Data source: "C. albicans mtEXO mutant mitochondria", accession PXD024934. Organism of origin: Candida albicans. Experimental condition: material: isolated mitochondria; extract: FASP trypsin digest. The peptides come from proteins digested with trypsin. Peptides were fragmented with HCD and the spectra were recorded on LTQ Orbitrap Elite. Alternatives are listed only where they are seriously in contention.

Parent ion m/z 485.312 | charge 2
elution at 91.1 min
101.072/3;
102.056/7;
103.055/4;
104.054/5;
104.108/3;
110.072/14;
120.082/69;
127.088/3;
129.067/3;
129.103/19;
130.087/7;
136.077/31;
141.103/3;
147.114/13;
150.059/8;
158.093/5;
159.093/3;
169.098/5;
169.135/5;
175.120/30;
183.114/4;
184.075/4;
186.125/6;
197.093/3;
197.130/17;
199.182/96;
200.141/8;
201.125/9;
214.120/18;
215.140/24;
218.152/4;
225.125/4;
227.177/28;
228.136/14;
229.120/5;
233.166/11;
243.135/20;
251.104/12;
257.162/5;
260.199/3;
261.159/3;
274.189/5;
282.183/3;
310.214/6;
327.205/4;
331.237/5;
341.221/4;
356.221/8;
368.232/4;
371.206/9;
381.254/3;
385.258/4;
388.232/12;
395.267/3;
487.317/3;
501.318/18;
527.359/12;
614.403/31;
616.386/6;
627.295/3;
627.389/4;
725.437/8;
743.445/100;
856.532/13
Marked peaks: 175.120 -> y1+ +R, 274.189 -> y2+ +V, 388.232 -> y3+ +N, 501.318 -> y4+ +I, 614.403 -> y5+ +L, 743.445 -> y6+ +E, 856.532 -> y7+ +I, 227.177 -> b2+ +LI, 356.221 -> b3+ +E, 158.093 -> y1-NH3+, 257.162 -> y2-NH3+, 371.206 -> y3-NH3+, 725.437 -> y6-H2O+, 199.182 -> a2+, 186.125 -> NV-CO internal, 200.141 -> IN-CO internal, 214.120 -> NV internal, 215.140 -> IE-CO internal, 225.125 -> IE-H2O internal, 228.136 -> IN internal, 243.135 -> IE internal, 327.205 -> INV internal, 341.221 -> LIN internal, 102.056 -> imm. E
Possible sequences: {"LIELINVR": "very high, 99%"}
Monoisotopic mass: 968.6019 Da; Share of listed intensity explained: 60%; Observed mass: 968.609 Da